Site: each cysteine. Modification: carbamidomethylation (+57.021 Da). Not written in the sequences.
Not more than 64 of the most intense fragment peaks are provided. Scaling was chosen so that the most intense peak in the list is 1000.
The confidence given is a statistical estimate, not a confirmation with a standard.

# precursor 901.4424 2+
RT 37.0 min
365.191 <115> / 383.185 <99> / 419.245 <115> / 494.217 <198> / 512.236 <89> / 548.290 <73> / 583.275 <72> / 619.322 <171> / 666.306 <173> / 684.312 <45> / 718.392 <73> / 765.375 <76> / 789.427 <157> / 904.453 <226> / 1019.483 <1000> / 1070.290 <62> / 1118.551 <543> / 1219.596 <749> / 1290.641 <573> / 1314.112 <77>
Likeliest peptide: [Gln->pyro-Glu]-QAISEATVDDAVAEIMR [strong]
Modified residues: cyclisation to pyroglutamate on the N-terminus; Formula: C75H124N20O29S; Order not fixed by the main ion series: Q1-E5, I15-R17
Labelled peaks: 419.245: y3 | 494.217: b5-H2O | 512.236: b5 | 548.290: y4 | 583.275: b6 | 619.322: y5 | 666.306: b7-H2O | 684.312: b7 | 718.392: y6 | 765.375: b8-H2O | 789.427: y7 | 904.453: y8 | 1019.483: y9 | 1118.551: y10 | 1219.596: y11 | 1290.641: y12

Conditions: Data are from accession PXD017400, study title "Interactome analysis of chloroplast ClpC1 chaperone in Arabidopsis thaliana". Species sampled: Arabidopsis thaliana. The sample was digested using trypsin. Instrument | Q Exactive.